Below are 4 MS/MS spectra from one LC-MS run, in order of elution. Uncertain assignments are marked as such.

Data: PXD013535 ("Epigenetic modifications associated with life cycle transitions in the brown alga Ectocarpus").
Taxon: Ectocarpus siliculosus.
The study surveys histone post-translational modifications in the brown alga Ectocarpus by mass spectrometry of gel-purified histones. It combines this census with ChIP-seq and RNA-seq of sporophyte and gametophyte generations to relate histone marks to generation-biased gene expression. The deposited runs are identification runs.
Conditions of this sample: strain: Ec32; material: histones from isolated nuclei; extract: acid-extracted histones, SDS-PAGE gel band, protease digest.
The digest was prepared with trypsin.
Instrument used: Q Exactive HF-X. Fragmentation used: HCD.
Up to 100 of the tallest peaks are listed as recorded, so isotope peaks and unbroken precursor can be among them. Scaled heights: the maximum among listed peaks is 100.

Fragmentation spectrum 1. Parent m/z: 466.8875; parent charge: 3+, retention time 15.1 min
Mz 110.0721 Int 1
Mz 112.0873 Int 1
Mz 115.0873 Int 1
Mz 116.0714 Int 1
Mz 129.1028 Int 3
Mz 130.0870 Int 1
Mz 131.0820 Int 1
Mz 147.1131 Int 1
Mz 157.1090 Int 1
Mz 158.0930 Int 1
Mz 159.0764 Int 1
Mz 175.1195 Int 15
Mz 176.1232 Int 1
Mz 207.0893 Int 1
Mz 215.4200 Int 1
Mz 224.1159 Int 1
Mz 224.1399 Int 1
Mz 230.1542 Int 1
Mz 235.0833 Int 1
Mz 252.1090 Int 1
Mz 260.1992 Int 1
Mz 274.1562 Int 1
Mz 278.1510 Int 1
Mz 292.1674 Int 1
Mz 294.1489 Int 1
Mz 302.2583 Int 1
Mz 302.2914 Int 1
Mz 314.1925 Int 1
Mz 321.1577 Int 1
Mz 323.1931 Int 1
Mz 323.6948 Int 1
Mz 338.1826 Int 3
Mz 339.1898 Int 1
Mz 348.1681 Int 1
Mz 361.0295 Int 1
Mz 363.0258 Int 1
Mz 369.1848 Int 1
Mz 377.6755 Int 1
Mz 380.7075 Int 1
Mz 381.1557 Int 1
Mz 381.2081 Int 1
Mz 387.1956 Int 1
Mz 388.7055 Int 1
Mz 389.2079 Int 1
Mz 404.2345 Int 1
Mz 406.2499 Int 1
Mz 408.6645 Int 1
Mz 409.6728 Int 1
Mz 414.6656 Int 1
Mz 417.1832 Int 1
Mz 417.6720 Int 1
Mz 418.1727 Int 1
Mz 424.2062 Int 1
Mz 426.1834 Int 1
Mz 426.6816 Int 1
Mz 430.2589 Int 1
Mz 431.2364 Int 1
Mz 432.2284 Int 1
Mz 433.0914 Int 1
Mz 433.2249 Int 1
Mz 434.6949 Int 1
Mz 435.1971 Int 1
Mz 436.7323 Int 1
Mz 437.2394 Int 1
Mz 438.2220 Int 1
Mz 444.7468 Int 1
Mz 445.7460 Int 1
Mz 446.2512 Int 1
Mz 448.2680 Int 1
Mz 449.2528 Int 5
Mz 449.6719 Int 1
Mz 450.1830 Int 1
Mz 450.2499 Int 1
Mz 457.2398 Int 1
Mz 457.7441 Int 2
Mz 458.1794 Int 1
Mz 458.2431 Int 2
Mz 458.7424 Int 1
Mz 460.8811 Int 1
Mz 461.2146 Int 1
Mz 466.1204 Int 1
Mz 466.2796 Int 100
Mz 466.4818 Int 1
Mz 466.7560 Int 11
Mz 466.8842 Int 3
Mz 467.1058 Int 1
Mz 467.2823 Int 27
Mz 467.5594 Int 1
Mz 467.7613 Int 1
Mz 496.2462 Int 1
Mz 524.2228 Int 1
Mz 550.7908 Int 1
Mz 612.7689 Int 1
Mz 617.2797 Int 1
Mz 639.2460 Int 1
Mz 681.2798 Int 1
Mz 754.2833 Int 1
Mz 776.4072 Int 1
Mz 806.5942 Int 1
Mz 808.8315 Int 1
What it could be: unassigned

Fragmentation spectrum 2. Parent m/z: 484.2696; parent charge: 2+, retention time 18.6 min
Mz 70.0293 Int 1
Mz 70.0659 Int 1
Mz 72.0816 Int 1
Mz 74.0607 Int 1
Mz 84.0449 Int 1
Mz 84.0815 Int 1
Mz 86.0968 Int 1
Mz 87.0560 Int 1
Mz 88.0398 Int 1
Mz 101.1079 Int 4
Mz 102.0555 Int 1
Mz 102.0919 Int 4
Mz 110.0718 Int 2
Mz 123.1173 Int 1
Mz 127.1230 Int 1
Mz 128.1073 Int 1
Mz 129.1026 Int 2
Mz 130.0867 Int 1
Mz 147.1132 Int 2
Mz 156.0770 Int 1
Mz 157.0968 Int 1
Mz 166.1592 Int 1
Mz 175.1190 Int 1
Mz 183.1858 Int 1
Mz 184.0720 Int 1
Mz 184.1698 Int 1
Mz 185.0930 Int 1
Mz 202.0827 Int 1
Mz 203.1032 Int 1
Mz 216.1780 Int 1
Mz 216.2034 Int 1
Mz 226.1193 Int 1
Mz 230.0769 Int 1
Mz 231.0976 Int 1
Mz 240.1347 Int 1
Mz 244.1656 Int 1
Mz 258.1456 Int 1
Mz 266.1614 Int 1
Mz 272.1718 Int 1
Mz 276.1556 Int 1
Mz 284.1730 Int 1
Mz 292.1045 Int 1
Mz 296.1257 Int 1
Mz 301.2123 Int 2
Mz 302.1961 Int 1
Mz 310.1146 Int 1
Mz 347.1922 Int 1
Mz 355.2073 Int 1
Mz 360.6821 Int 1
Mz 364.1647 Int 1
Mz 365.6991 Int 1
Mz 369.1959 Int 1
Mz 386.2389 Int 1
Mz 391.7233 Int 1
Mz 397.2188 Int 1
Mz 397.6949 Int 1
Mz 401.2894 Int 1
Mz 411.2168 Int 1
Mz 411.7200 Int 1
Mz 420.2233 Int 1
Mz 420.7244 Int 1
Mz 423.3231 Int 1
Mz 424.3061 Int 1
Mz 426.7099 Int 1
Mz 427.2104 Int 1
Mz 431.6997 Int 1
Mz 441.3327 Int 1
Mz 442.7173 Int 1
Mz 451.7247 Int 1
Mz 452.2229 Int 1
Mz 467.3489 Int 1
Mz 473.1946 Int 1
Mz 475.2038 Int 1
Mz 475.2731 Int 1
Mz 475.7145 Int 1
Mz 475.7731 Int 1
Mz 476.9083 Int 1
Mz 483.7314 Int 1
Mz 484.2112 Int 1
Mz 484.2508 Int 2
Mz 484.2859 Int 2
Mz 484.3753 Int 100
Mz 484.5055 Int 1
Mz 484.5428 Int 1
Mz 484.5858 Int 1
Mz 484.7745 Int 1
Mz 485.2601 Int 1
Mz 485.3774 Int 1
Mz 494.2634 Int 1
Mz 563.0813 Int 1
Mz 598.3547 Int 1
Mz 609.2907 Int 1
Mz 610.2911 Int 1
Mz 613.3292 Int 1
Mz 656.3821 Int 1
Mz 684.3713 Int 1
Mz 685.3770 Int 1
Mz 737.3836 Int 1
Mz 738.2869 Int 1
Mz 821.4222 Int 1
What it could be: unassigned

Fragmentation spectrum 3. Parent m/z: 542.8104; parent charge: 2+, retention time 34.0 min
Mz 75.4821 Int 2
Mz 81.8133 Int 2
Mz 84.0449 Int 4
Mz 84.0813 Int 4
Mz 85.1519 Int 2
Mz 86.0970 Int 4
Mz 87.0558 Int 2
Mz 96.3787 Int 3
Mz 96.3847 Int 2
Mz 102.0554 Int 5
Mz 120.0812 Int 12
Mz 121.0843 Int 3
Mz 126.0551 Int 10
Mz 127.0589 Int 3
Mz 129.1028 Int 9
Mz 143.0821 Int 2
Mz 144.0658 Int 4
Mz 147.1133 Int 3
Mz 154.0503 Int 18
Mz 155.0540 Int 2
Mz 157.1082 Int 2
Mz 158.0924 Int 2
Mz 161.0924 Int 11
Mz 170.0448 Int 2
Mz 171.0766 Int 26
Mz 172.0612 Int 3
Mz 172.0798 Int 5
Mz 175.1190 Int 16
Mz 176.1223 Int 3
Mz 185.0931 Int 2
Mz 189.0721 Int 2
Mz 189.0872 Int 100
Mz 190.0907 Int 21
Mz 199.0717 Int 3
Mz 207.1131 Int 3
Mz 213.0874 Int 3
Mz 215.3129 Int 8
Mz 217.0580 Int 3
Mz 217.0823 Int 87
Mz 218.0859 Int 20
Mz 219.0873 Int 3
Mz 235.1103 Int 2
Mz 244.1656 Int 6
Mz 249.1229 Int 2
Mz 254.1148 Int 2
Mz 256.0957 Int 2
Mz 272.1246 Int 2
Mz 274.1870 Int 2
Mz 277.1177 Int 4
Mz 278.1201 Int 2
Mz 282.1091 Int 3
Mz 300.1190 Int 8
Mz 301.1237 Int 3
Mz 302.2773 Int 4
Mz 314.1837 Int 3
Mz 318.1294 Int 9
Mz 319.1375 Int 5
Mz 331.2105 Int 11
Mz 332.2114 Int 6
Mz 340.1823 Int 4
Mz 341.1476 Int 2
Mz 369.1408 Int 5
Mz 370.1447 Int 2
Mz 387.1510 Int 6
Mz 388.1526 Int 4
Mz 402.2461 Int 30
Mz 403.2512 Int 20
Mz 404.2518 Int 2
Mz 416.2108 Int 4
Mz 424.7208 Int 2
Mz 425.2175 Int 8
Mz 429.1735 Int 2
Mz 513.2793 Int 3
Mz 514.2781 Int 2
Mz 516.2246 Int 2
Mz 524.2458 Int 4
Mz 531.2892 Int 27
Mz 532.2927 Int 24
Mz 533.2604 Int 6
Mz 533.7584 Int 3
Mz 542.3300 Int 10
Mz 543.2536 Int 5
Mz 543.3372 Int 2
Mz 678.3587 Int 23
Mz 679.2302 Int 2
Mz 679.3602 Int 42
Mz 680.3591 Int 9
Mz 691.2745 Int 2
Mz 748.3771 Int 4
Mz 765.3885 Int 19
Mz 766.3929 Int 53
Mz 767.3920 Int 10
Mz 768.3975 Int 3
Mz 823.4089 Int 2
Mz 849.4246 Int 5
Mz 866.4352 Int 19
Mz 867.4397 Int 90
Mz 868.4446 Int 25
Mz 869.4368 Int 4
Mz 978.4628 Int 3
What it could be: none found
A peptide near this m/z would explain some peaks: SETSFEAGVR (2+, m/z 541.76): y1 175.12, b2 217.08, y2 274.19, b3 318.13, y3 331.21, y4 402.25, y5 531.29, y6 678.36, y7 765.39, y8 866.44

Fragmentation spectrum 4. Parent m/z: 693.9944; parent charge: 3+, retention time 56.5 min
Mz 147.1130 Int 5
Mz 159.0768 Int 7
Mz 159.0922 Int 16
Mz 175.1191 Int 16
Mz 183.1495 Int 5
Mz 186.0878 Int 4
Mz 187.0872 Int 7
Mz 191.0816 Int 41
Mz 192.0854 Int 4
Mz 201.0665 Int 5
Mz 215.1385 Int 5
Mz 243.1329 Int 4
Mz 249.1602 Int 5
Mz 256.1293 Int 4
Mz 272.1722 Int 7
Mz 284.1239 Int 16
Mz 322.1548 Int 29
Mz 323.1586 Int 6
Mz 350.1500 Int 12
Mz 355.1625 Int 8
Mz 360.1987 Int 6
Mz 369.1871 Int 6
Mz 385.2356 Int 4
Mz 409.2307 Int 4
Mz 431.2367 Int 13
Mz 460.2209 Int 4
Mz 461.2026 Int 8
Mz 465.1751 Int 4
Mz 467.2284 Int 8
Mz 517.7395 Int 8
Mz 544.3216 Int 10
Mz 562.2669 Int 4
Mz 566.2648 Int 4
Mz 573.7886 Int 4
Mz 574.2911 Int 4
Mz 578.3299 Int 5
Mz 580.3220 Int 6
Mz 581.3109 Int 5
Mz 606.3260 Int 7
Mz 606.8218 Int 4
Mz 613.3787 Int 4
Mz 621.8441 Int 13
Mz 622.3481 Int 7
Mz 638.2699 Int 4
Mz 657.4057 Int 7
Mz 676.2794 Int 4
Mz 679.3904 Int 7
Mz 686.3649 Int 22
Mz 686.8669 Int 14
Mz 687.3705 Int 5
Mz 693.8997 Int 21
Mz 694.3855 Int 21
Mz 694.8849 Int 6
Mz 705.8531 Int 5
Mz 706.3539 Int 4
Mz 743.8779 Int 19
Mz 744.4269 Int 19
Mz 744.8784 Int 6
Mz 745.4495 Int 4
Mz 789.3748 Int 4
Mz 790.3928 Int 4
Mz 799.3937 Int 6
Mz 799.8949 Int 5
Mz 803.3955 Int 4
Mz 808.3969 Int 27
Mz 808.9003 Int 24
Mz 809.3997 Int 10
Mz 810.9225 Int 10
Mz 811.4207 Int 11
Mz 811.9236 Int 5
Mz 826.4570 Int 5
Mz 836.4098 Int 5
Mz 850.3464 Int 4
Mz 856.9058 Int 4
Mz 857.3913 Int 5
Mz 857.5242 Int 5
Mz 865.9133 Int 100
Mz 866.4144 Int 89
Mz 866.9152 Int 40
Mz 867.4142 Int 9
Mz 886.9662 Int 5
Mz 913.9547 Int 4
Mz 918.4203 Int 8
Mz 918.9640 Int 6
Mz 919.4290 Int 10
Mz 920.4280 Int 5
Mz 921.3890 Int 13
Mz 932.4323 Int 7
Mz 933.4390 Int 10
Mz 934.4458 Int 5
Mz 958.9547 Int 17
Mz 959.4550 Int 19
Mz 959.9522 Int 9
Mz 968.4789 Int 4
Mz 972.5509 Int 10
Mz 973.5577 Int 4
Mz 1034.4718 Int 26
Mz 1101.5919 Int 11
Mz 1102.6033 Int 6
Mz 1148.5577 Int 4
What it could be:
1. YWDEDESGSLERPEIVR [confident, 99%]
Modifications: none
Intensity explained: 50%
Species: Ectocarpus siliculosus
Fragment assignments:
immonium W	159.09
y1	175.12
a2	322.15
a2 isotope	323.16
b2	350.15
y6 2+	385.24
b3	465.18
y10 2+	578.33
y11 2+	621.84
y11 2+ isotope	622.35
y12 2+	686.36
y12 2+ isotope	686.87
y12 2+ 2nd isotope	687.37
y13 2+	743.88
y14-H2O 2+	799.39
y14-H2O 2+ isotope	799.89
y14 2+	808.40
y14 2+ isotope	808.90
y14 2+ 2nd isotope	809.40
y15-H2O 2+	856.91
y15 2+	865.91
y15 2+ isotope	866.41
y15 2+ 2nd isotope	866.92
y15 2+ 3rd isotope	867.41
y16 2+	958.95
y16 2+ isotope	959.46
y16 2+ 2nd isotope	959.95